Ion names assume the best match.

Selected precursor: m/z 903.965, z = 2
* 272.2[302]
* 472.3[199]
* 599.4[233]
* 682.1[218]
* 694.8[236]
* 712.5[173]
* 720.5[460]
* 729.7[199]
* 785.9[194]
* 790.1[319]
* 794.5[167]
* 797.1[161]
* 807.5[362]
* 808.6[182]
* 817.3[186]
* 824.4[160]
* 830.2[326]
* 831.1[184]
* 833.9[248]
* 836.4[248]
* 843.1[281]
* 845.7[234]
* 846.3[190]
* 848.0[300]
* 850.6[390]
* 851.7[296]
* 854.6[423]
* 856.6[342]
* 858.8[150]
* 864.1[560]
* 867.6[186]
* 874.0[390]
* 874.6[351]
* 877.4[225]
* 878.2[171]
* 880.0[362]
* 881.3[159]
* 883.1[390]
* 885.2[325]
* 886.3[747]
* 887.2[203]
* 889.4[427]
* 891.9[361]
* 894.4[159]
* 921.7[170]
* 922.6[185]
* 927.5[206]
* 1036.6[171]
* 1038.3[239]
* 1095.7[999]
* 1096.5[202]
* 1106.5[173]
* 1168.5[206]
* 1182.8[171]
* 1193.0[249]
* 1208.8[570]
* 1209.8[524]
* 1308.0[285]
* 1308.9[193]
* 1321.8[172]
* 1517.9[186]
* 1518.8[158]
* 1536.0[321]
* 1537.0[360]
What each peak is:
272.2,y2
720.5,y6
807.5,y7
921.7,y8
1095.7,y9
1208.8,y10
1308.0,y11
790.1,y14 2+
854.6,y15 2+
599.4,b6
712.5,b7
886.3,b8
1321.8,b12
1536.0,b14
817.3,b15 2+
1517.9,b14-H2O
472.3,a5
808.6,y7 13C
887.2,b8 13C
1096.5,y9 13C
1209.8,y10 13C
1308.9,y11 13C
1537.0,b14 13C
Proposed sequence: VEGDVVIC[+71.0371]NSPHTIPR (0.90)
Elemental formula: C77H127N23O25S; Share of listed intensity explained: 43%; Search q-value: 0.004; Measured neutral mass: 1805.915 Da; Residues whose order the peaks leave open: G3-V5, P11-H12, T13-I14

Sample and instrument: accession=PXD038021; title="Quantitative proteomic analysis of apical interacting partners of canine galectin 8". The analysed material came from Canis lupus familiaris. Recorded for this sample: treatment: GST-galectin 8 pull-down; extract: apical biotinylation and two-step affinity purification. The enzyme used for digestion was trypsin. Precursors were fragmented using CID; instrument: LTQ Orbitrap Elite. Low-resolution MS/MS; allow 0.5 m/z on fragment masses.